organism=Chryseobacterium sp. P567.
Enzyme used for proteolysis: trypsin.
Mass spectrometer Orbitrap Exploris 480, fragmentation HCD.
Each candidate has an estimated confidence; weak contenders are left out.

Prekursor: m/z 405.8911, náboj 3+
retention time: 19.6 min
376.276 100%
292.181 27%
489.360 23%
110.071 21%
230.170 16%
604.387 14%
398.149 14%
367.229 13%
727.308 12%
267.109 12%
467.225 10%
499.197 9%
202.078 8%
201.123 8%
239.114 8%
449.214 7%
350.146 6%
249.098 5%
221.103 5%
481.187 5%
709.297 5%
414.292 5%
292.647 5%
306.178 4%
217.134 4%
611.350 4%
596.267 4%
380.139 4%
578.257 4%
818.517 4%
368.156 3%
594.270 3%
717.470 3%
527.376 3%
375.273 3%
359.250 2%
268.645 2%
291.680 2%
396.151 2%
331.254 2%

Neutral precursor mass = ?
1214.651 Da, where the mass equals 3 times (m/z − 1.00728).

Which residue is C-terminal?
That is lysine (K).

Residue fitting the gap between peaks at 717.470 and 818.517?
The gap is 101.047, which matches threonine (T), residue mass 101.048.

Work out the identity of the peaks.
110.071  Imm-H
221.103  int HT-H2O
230.170  cleaved tag
239.114  int HT
249.098  int EH-H2O
267.109  int EH
350.146  int EHT-H2O
359.250  y1-NH3
368.156  int EHT
376.276  y1
380.139  b3-H2O
398.149  b3
467.225  int HTLD
481.187  b4-H2O
489.360  y2
499.197  b4
594.270  b5-H2O
604.387  y3
709.297  b6-H2O
717.470  y4
727.308  b6
818.517  y5

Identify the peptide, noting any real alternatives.
  MEHTLDIK(+229.16) [firm, 99%]

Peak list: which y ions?
y1, y2, y3, y4 and y5.

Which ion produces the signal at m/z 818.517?
m/z 818.517 = y5; the last 5 residues (TLDIK), charge 1+.

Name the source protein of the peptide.
L-lysine-epsilon aminotransferase (EU348_22120, A0A411DTT3, Chryseobacterium indologenes), residues 1 to 8.

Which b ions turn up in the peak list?
b3, b4 and b6.